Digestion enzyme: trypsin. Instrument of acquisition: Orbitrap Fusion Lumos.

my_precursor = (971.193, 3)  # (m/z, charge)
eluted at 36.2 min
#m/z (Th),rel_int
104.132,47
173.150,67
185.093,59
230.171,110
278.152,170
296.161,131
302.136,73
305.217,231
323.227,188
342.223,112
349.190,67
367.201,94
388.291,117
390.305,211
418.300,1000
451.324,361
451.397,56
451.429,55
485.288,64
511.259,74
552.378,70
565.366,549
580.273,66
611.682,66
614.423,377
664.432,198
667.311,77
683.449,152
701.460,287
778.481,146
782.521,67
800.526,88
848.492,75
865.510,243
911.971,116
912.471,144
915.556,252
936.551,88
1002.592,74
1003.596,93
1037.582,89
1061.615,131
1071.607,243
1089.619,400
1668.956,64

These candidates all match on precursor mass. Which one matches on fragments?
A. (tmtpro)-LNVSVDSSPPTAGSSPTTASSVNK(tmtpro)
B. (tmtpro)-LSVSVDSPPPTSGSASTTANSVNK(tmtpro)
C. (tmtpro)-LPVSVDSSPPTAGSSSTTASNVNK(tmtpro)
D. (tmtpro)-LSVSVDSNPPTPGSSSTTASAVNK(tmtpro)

C
Number of matched b and y ions: 4 for A, 9 for B, 15 for C and 4 for D.

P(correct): 0.99
Ions assigned: y_1 451.324 | y_2 565.366 | y_3 664.432 | y_4 778.481 | y_5 865.510 | y_6 936.551 | y_7 1037.582 | y_16 2+ 911.971 | b_1 418.300 | b_3 614.423 | b_4 701.460 | b_5 800.526 | b_6 915.556 | b_7 1002.592 | b_8 1089.619 | y_5-NH3 848.492 | b_4-H2O 683.449 | b_5-H2O 782.521 | b_8-H2O 1071.607 | a_1 390.305 | int SP 185.093 | int PPT-H2O 278.152 | int PPT 296.161 | int SVD 302.136 | int PPTA 367.201 | cleaved tag 305.217 | y_16 2+ M+1 912.471 | b_7 M+1 1003.596